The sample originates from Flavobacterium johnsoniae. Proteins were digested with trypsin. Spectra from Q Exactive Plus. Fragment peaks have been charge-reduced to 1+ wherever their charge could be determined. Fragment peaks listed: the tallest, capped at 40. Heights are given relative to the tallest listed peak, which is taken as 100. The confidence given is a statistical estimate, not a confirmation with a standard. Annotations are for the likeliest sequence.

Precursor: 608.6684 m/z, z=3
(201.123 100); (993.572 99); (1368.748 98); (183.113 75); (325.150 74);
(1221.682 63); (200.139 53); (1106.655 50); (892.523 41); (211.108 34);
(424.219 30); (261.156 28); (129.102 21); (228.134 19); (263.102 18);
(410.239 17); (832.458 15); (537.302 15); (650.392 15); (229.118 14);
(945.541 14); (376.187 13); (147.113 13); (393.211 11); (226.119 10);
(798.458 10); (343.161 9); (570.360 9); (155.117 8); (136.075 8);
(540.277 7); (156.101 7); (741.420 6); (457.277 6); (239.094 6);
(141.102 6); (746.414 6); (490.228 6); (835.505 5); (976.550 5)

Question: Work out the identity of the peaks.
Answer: 129.102 [y1-H2O]; 136.075 [imm(Y)]; 147.113 [y1]; 200.139 [int NI-CO]; 201.123 [a2]; 211.108 [b2-H2O]; 228.134 [int NI]; 229.118 [b2]; 261.156 [y2]; 263.102 [int FD]; 325.150 [b3-H2O]; 343.161 [b3]; 376.187 [int IFD]; 424.219 [y3]; 457.277 [int ITGK[+57.0215]]; 490.228 [int NIFD]; 537.302 [y4]; 650.392 [y5]; 741.420 [y12^2]; 835.505 [y6]; 892.523 [y7]; 976.550 [y8-NH3]; 993.572 [y8]; 1106.655 [y9]; 1221.682 [y10]; 1368.748 [y11]

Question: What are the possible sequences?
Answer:
* EVNIFDITGK[+57.0215]LIYNK, probability 90%

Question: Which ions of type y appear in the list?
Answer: y1, y2, y3, y4, y5, y6, y7, y8, y9, y10, y11 and y12.

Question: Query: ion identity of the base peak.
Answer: What appears at m/z 201.123 is a2, namely the first 2 residues (EV), charge 1+, minus CO.